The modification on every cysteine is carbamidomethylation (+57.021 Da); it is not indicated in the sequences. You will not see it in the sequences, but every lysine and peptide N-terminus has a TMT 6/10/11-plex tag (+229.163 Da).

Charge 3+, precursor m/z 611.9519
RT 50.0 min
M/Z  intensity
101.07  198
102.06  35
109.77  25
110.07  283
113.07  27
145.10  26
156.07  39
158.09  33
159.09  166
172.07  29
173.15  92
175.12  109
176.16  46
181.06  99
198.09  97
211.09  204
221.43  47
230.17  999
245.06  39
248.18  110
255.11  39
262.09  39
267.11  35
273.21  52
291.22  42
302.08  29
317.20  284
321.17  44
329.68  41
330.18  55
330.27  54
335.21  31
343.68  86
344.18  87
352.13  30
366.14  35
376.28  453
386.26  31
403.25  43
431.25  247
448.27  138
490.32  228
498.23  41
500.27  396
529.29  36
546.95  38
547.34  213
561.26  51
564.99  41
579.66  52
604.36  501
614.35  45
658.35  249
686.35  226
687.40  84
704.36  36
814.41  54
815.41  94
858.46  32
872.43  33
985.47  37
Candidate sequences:
1. SNS(ph)WQGNM(ox)GGNK (99%)
Theoretical neutral mass: 1832.8282 Da
Precursor mass error: +3.1 ppm
Matched intensity: 60%
Species: Mus musculus
Observed mass: 1832.834 Da
Residues the ladder does not order: S3-M8
Fragment ions:
- immonium Q, 101.07
- immonium W, 159.09
- int GN, 172.07
- intact tag, 230.17
- int NM(ox), 262.09
- b1+, 317.20
- y1+, 376.28
- a2+, 403.25
- b2+, 431.25
- y2+, 490.32
- b3-H3PO4+, 500.27
- y3+, 547.34
- y4+, 604.36
- b4-H3PO4+, 686.35
- y5-CH4SO+, 687.40
- b5-H3PO4+, 814.41
- y7-CH4SO+, 858.46
- b7-H3PO4+, 985.47

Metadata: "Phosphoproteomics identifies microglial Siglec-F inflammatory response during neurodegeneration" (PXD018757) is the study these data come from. Sample origin: Mus musculus. Sample details: method: TMT labelled, phosphopeptide enrichment, LC-MS/MS. enzyme=trypsin. Dissociation method: HCD.